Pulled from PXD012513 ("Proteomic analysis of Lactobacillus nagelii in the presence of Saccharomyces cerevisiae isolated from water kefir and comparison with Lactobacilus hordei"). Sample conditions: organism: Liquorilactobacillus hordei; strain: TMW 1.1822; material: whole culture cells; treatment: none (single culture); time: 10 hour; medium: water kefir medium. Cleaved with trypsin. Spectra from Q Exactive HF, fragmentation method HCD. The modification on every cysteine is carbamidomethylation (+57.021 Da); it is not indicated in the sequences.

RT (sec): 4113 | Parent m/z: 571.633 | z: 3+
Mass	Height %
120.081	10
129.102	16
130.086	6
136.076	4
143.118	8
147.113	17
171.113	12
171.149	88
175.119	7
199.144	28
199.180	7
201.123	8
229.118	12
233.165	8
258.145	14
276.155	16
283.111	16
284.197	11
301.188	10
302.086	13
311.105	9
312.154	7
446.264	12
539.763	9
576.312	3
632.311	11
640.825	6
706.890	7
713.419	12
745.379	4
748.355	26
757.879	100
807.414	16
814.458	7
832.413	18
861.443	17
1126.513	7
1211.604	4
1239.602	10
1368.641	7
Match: VVSFTRYEVGEGIEK, probability 90%
Elemental formula: C77H121N19O25
Calculated monoisotopic mass: 1711.8781 Da
Bond coverage: 6 of 14
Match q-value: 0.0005
Protein match: Elongation factor Ts (tsf, A0A3Q8CM13)
Residues: 263-277
Protein's organism: Liquorilactobacillus hordei
Marked peaks: y1 147.113 | y2 276.155 | y4 446.264 | y11++ 640.825 | y13++ 757.879 | y14++ 807.414 | b2 199.144 | y1-H2O 129.102 | y1-NH3 130.086 | y2-H2O 258.145 | y11-NH3++ 632.311 | a2 171.149 | internal GI-CO 143.118 | internal GI 171.113 | internal EV-CO 201.123 | internal EV 229.118 | imm. F 120.081 | imm. Y 136.076